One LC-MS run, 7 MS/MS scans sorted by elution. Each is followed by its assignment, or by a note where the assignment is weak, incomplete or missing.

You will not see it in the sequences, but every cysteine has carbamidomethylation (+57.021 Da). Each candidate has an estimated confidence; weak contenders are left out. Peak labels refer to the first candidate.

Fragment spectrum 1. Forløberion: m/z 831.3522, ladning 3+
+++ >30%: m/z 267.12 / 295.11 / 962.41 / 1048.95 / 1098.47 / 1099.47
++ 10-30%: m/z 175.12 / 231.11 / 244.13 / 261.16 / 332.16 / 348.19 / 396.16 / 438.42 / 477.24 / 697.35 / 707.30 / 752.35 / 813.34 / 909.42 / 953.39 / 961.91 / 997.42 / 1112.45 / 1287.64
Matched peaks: {"b2-CH4SO": 231.11, "y2-NH3": 244.13, "y2": 261.16, "a2": 267.12, "b2": 295.11, "b3-CH4SO": 332.16, "y3": 348.19, "b3": 396.16, "y16++": 962.41}
Rank 1: M(+15.99)FTTAPDQVDKEDEDFQ(+0.98)ESNK selected as M+1 - 35%; or M(+15.99)FTTAPDQ(+0.98)VDKEDEDFQ(+0.98)ESNK - 15%; or M(+15.99)FTTAPDQ(+0.98)VDKEDEDFQESNK selected as M+1 - 15%; or anything else - 35%
The 1 Da shift has two readings: isotope or deamidation.
Precursor neutral mass: 2491.035 Da (M+1 peak)

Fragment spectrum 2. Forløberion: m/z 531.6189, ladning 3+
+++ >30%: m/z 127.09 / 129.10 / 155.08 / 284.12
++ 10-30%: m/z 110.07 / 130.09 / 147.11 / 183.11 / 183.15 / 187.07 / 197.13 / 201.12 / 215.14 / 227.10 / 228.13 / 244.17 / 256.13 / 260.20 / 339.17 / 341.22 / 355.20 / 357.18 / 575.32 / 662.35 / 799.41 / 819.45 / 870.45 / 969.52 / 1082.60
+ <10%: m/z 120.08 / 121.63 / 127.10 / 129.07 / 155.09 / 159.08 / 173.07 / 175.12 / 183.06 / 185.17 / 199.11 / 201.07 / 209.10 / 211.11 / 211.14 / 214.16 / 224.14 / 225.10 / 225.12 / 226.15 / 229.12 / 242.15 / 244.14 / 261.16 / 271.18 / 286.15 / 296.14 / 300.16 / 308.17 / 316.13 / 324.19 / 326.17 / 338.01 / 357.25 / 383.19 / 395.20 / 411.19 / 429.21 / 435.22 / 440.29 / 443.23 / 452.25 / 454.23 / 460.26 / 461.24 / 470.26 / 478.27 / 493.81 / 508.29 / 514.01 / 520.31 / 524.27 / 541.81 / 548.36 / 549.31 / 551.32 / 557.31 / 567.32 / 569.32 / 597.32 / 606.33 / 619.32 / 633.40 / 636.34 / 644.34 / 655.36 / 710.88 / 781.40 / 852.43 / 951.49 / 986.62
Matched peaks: {"imm H": 110.07, "a2": 127.09, "y1-H2O": 129.10, "y1-NH3": 130.09, "y1": 147.11, "b2": 155.08, "int(PE-CO)": 199.11, "int(EV-CO)": 201.12, "int(AH)": 209.10, "int(EV-H2O)": 211.11, "int(QL-CO)": 214.16, "int(HS)": 225.10, "int(PE)": 227.10, "int(VQ)": 228.13, "int(EV)": 229.12, "int(QL)": 242.15, "a3": 256.13, "y2": 260.20, "b3": 284.12, "int(AHS)": 296.14, "int(VAH)": 308.17, "int(PW(+31.99))": 316.13, "int(PEV)": 326.17, "int(EVQ-H2O)": 339.17, "int(VQL)": 341.22, "a4": 355.20, "int(EVQ)": 357.18, "b4": 383.19, "int(VAHS)": 395.20, "int(PW(+31.99)L)": 429.21, "int(VQLV)": 440.29, "y3-H2O": 460.26, "y3-NH3": 461.24, "int(EVQL)": 470.26, "y3": 478.27, "y9++": 541.81, "y4-H2O": 557.31, "int(PEVQL)": 567.32, "y4": 575.32, "y10-NH3++": 597.32, "b6-H2O": 606.33, "y5-H2O": 644.34, "y11++": 655.36, "y5": 662.35, "y12-H2O++": 710.88, "y6-H2O": 781.40, "y6": 799.41, "y7": 870.45, "y8": 969.52, "y9": 1082.60}
Rank 1: GPEVQLVAHSPW(+31.99)LK - 90%
Calculated mass: 1591.8358 Da
Precursor neutral mass: 1591.835 Da

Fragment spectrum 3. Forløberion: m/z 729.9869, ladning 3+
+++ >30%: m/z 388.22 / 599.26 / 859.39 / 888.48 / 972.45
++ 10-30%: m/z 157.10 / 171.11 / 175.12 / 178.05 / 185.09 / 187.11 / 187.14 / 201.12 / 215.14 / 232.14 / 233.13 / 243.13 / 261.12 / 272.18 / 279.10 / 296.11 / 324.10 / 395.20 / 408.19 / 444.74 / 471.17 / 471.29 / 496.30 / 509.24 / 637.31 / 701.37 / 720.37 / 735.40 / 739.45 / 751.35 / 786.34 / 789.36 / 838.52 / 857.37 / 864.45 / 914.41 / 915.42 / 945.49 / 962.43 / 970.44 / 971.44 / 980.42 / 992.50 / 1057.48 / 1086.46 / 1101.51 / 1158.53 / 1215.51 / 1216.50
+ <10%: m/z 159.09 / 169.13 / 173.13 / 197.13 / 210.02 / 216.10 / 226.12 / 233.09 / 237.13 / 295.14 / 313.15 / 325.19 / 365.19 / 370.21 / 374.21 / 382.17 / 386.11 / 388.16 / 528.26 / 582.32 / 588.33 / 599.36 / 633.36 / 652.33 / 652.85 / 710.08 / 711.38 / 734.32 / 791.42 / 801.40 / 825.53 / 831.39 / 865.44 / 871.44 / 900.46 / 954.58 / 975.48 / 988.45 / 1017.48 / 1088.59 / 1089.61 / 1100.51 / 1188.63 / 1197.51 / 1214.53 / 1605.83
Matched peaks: {"y1": 175.12, "y2": 232.14, "int(PYL)": 374.21, "y3": 395.20, "int(YFP)": 408.19, "int(CYF)": 471.17, "y4": 509.24, "b4": 599.26, "y5": 637.31, "y13-NH3++": 786.34, "b6": 859.39, "b7": 972.45, "y9": 1086.46, "b8": 1101.51, "y10-H2O": 1197.51, "y10": 1215.51}
Rank 1: KCYFPYLENGYN(+0.98)QNYGR selected as M+1 - 55%; or KCYFPYLEN(+0.98)GYN(+0.98)QNYGR - 30%; or anything else - 15%
Precursor neutral mass: 2186.939 Da (M+1 peak)

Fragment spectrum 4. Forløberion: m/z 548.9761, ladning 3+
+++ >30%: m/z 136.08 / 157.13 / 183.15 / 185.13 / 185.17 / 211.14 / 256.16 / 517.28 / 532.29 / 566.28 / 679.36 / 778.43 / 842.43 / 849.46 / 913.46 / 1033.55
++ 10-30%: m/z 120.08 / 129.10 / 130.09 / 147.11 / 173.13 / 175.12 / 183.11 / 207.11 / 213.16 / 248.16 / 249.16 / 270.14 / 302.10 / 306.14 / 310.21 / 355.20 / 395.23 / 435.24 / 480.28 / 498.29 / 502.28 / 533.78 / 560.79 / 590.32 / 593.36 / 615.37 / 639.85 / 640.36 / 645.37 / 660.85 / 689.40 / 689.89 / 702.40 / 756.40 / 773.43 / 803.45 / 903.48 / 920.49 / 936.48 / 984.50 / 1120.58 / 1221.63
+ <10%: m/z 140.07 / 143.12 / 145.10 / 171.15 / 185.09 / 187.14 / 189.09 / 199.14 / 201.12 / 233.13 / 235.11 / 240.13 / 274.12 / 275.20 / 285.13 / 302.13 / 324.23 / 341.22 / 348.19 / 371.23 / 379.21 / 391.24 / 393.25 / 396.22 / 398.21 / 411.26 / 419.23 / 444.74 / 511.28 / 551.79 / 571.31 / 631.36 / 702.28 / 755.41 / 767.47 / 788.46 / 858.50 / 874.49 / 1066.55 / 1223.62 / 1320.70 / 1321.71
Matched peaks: {"y1-H2O": 129.10, "y1-NH3": 130.09, "y1": 147.11, "y3++": 187.14, "b2-H2O": 240.13, "b3": 371.23, "b5": 571.31, "y5": 631.36, "y6": 702.40, "y7": 803.45, "y8": 874.49}
Rank 1: EKIAELSATAQ(+0.98)EIIK - 55%; or anything else - 45%
Precursor neutral mass: 1643.906 Da

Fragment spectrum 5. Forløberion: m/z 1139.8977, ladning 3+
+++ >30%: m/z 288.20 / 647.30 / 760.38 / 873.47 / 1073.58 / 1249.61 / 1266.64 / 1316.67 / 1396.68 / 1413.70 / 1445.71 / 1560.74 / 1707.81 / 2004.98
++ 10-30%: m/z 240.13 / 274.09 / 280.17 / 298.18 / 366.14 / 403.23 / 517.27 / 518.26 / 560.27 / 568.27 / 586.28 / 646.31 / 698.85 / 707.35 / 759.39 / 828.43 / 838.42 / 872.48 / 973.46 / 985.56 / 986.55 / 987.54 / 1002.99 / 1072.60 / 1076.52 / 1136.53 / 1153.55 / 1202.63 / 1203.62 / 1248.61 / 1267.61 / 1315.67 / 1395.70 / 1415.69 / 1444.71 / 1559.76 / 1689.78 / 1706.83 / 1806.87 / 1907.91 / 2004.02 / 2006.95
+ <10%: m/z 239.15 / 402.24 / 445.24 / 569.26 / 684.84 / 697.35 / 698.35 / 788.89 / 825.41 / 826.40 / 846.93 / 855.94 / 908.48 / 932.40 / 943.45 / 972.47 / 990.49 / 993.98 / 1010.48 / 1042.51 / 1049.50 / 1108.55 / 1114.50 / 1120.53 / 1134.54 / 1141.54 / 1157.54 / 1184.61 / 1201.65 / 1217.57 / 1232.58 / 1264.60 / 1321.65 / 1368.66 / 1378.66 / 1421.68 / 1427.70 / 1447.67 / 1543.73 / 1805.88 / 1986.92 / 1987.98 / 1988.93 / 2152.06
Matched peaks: {"b2-H2O": 239.15, "b2-NH3": 240.13, "int(PTV-H2O)": 280.17, "y2": 288.20, "int(PTV)": 298.18, "y3": 403.23, "int(FPTV)": 445.24, "y4": 518.26, "int(PTVFD)": 560.27, "b5-H2O": 568.27, "b5-NH3": 569.26, "b5": 586.28, "y5": 647.30, "b6-NH3": 697.35, "b11-H2O++": 698.35, "b11-NH3++": 698.85, "b11++": 707.35, "y6": 760.38, "b7-H2O": 825.41, "b7-NH3": 826.40, "b14-H2O++": 846.93, "b14++": 855.94, "y7": 873.47, "b8-H2O": 972.47, "b8-NH3": 973.46, "y8": 986.55, "b8": 990.49, "y17-H2O++": 993.98, "y17++": 1002.99, "b17-H2O++": 1042.51, "y9": 1073.58, "y18++": 1076.52, "b9-NH3": 1136.53, "b9": 1153.55, "y10-H2O": 1184.61, "y10": 1202.63, "b10-H2O": 1248.61, "b10-NH3": 1249.61, "b21-NH3++": 1264.60, "b10": 1266.64, "y11": 1316.67, "b11-H2O": 1395.70, "b11-NH3": 1396.68, "b11": 1413.70, "y12-H2O": 1427.70, "y12": 1445.71, "y13-NH3": 1543.73, "y13": 1560.74, "y14-H2O": 1689.78, "y14": 1707.81, "y15": 1806.87, "y16": 1907.91, "y17": 2004.98, "y18": 2152.06}
Rank 1: QKDVDKEFYLFPTVFDENESLLLEDN(+0.98)IR - 99%
Calculated mass: 3416.6664 Da
Protein: Ceruloplasmin (CP, P00450)
Precursor neutral mass: 3416.671 Da

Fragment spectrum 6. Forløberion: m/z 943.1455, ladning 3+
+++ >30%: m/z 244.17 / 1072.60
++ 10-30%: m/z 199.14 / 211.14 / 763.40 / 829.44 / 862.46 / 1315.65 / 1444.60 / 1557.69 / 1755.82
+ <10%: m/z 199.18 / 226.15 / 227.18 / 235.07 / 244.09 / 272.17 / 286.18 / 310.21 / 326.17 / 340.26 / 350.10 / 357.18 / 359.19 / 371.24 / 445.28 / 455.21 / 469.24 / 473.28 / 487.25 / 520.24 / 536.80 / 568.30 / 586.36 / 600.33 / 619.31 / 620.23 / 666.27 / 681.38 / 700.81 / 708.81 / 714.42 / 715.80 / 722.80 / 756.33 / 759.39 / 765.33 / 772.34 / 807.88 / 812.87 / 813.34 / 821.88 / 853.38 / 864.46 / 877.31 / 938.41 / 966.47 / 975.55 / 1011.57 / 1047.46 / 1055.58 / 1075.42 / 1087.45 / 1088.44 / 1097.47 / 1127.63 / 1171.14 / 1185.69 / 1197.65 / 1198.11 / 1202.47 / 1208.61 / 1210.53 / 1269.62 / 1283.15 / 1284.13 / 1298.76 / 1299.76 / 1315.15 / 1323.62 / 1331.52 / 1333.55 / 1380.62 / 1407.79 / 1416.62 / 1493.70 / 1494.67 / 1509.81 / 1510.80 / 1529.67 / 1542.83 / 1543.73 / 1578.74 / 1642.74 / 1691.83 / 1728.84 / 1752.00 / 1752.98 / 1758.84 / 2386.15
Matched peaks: {"b2": 199.14, "int(PL)": 211.14, "y2-H2O": 226.15, "int(LI)": 227.18, "int(SM(+15.99))": 235.07, "int(EN)": 244.09, "y2": 244.17, "b3": 286.18, "int(PLV)": 310.21, "int(PLN(+0.98))": 326.17, "int(SM(+15.99)D)": 350.10, "int(IQD)": 357.18, "y3": 359.19, "int(PLN(+0.98)E)": 455.21, "y4-H2O": 469.24, "int(PLVY)": 473.28, "y4": 487.25, "int(YIQD)": 520.24, "y9++": 536.80, "int(PLN(+0.98)EL)": 568.30, "int(PLVYI)": 586.36, "y5": 600.33, "int(PLN(+0.98)ELI)": 681.38, "b12++": 700.81, "y12++": 714.42, "b13-H2O++": 756.33, "y6": 763.40, "b13++": 765.33, "b14-H2O++": 812.87, "b14++": 821.88, "y7": 862.46, "y8": 975.55, "y9-NH3": 1055.58, "y9": 1072.60, "y10": 1185.69, "y20++": 1198.11, "y22-CH4SO++": 1283.15, "b22-NH3++": 1284.13, "y11": 1298.76, "y11 isotope": 1299.76, "y22++": 1315.15, "y22++ isotope": 1315.65, "b13": 1529.67, "y13": 1542.83, "b14-CH4SO": 1578.74, "b14": 1642.74, "b15-CH4SO": 1691.83, "y15": 1752.98, "b15": 1755.82}
Rank 1: VVSM(+15.99)DENFHPLN(+0.98)ELIPLVYIQDPK - 80%; or VVSM(+15.99)DEN(+0.98)FHPLNELIPLVYIQDPK - 15%
These differ only in where the modification sits.
Protein: Alpha-2-macroglobulin (A2M, P01023)
Precursor neutral mass: 2826.415 Da

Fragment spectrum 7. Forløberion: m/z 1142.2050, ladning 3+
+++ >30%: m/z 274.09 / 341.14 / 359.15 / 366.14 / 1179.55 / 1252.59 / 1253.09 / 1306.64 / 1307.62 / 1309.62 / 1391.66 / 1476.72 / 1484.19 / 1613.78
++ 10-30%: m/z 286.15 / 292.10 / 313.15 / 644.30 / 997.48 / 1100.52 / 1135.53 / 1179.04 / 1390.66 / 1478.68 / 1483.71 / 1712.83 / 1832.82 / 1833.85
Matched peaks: {"int(VW)": 286.15, "b4-H2O": 341.14, "b4": 359.15, "b6": 644.30, "y19++": 1100.52, "y21++": 1179.55, "y22++": 1253.09, "y10": 1306.64, "y23++": 1309.62, "y12": 1476.72, "y25++": 1484.19, "y13": 1613.78, "y14": 1712.83}
Rank 1: GDSVVWYLFSAGN(+0.98)EADVHGIYFSGNTYLWR - 35%; or GDSVVWYLFSAGNEADVHGIYFSGNTYLWR selected as M+1 - 25%; or GDSVVWYLFSAGNEADVHGIYFSGN(+0.98)TYLWR - 20%; or anything else - 20%
Precursor neutral mass: 3423.593 Da

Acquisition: Species: Homo sapiens. Recorded for this sample: material: depleted plasma; treatment: adalimumab; clinical group: axial spondyloarthritis, responder. Proteolytic enzyme: trypsin. MS used: Q Exactive HF.